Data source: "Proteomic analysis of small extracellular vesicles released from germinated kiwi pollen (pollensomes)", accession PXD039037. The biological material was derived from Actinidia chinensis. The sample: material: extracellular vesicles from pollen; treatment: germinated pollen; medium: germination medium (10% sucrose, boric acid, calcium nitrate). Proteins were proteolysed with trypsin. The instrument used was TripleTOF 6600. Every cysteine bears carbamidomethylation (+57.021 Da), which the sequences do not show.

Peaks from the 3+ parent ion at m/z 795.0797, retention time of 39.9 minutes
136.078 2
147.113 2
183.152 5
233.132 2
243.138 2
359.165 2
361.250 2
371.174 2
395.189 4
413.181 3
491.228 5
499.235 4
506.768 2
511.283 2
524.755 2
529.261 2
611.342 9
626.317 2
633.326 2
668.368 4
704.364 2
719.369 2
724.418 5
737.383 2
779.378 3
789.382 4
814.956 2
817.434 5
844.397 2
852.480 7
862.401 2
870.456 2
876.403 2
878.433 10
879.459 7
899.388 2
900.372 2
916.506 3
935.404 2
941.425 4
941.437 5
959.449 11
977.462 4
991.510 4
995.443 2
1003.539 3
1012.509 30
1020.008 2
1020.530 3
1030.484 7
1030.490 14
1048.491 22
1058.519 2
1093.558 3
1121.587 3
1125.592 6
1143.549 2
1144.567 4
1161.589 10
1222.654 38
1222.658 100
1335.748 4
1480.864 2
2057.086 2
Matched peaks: y1 (147.113) | y3 (361.250) | y5 (611.342) | y6 (724.418) | y7 (852.480) | y8 (1012.509) | y8++ (506.768) | y9 (1125.592) | y10 (1222.654) | y11 (1335.748) | y11++ (668.368) | y15++ (879.459) | b5 (529.261) | b6 (626.317) | b7 (789.382) | b8 (876.403) | b9 (977.462) | b10 (1048.491) | b11 (1161.589) | y15-H2O++ (870.456) | b9-H2O (959.449) | b10-H2O (1030.484) | b11-H2O (1143.549) | b11-NH3 (1144.567) | PIC internal (371.174) | PICQ internal (499.235) | PYSTAI internal (633.326) | immonium Y (136.078)
Candidate sequences: {"ISVDNPYSTAIPICQISYTLK": "very strong, 99%"}
Mods: only the fixed ones; Chemical formula: C107H171N25O34S; Monoisotopic mass: 2382.2141 Da; Intensity explained: 48%; Stretches of unproven order: I1-N5, S17-Y18, T19-L20